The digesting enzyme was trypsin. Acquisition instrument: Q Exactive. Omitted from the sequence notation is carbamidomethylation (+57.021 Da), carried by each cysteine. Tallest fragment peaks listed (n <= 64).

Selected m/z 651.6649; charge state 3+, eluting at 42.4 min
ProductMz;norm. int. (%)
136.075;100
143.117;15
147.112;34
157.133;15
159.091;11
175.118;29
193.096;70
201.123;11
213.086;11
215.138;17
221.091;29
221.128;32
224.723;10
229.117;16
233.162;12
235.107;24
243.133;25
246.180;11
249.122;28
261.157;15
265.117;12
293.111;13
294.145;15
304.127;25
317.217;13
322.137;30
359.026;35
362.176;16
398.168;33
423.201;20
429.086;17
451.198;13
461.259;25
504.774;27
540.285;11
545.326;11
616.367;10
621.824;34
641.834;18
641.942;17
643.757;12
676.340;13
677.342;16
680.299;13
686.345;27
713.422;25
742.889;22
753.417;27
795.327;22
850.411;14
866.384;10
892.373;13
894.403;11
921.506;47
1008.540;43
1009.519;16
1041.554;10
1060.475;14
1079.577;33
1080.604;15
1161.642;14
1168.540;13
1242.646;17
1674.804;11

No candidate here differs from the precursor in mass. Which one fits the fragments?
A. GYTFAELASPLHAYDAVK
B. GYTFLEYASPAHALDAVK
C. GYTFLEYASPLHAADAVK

Answer: B
Matched b and y ions by option: 6 for A, 17 for B and 15 for C.

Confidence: firm, 99%
Peak labels: 136.08 = Imm-Y, 147.11 = y1, 193.10 = a2, 201.12 = internal LD-CO, 215.14 = internal LE-CO, 221.09 = b2, 221.13 = internal TF-CO, 229.12 = internal LD, 233.16 = internal FL-CO, 235.11 = internal YA, 243.13 = internal LE, 246.18 = y2, 249.12 = internal TF, 261.16 = internal FL, 265.12 = internal YT, 293.11 = internal EY, 294.15 = a3, 304.13 = b3-H2O, 317.22 = y3, 322.14 = b3, 451.20 = b4-H2O, 461.26 = y9++, 504.77 = y10++, 545.33 = y5, 616.37 = y6, 621.82 = y12++, 677.34 = y13-H2O++, 686.35 = y13++, 742.89 = y14++, 753.42 = y7, 921.51 = y9, 1008.54 = y10, 1079.58 = y11, 1242.65 = y12